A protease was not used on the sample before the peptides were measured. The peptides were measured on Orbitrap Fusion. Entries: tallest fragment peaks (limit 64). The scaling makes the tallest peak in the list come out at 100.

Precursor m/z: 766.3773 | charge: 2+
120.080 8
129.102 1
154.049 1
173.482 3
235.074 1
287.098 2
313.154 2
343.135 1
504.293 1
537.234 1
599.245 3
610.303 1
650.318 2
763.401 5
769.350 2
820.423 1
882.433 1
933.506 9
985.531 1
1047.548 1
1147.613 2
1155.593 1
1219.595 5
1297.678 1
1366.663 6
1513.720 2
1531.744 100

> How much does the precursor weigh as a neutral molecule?
1530.740 Da, from (m/z − 1.00728) × 2.

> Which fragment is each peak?
  313.15 y(2)
  599.25 y(5)
  769.35 y(7)
  882.43 y(8)
  1297.68 y(12)
  235.07 b(2)
  537.23 b(5)
  650.32 b(6)
  763.40 b(7)
  820.42 b(8)
  933.51 b(9)
  1047.55 b(10)
  1219.60 b(12)
  610.30 b(12)^2+
  1366.66 b(13)
  1155.59 b(12)-CH4SO
  1531.74 precursor
  287.10 int(NGD)
  120.08 imm(F)

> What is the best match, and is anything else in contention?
{"SM[Oxidation]SSKIIGINGDFF": "99%"}

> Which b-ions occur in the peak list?
b2, b5, b6, b7, b8, b9, b10, b12 and b13.